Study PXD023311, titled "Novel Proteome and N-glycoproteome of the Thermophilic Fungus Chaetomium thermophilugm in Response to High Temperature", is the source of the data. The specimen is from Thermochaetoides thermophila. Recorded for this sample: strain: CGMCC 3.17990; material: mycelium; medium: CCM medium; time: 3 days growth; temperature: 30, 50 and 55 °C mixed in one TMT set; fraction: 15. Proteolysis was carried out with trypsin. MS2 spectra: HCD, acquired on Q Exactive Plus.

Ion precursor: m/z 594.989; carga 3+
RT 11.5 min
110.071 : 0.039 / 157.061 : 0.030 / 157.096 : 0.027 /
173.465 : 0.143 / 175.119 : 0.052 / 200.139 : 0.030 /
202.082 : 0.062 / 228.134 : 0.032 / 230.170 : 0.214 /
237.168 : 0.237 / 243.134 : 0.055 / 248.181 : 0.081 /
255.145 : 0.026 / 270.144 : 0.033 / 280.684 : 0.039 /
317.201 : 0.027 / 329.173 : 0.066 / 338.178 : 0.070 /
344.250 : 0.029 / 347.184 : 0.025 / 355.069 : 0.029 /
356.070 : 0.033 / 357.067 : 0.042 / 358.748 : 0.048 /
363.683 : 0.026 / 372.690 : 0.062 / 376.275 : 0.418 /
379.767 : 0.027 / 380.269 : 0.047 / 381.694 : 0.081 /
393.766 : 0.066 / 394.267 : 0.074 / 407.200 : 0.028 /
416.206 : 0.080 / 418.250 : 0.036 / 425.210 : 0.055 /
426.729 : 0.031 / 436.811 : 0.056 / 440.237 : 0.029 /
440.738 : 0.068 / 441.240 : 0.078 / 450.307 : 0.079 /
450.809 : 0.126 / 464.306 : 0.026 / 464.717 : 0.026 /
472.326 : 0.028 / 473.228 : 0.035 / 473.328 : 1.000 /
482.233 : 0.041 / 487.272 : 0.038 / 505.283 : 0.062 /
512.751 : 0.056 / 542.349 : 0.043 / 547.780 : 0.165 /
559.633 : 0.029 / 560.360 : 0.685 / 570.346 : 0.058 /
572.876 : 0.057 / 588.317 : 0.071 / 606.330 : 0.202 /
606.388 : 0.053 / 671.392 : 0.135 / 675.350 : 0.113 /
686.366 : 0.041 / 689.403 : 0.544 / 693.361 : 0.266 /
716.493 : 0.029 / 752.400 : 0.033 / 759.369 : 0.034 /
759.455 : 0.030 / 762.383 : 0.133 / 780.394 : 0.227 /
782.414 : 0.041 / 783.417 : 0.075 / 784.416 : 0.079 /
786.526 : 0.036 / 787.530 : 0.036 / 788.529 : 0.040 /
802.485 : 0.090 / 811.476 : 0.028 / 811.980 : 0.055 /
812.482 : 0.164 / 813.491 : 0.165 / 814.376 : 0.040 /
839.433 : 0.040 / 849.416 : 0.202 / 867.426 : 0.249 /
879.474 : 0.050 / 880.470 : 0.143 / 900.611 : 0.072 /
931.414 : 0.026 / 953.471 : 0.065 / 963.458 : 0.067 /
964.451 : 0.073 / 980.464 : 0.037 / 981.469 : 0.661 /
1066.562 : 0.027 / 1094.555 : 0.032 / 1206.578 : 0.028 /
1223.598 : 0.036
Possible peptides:
* [TMT6plex]-STSTSSSNLESPK[TMT6plex] 99%
Mods: a TMT 6/10/11-plex tag on the N-terminus and a TMT 6/10/11-plex tag on K13; Molecular formula: C68[13C]8H129N17[15N]2O29; Calculated monoisotopic mass: 1781.9413 Da; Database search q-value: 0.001; Peptide ends: one end was not made by the enzyme; Residues the ladder does not order: none
What each peak is: y2 473.328; y3 560.360; b8 981.469; y4 689.403; y1 376.275; b5 693.361; b7 867.426; y2^2 237.168; b6 780.394; cleaved tag 230.170; b7-H2O 849.416; b4 606.330; y4-H2O 671.392; b6-H2O 762.383; b5-H2O 675.350; y5 802.485; b8-NH3 964.451; b4-H2O 588.317; b8-H2O 963.458; a8 953.471; b3 505.283; SN internal 202.082; LE internal 243.134; y3-H2O 542.349; a7 839.433; y3^2 280.684; b3-H2O 487.272; b10 1223.598; b2 418.250; a6 752.400; NL internal 228.134; b9 1094.555; NL-CO internal 200.139; b10-NH3 1206.578; b1 317.201; a9 1066.562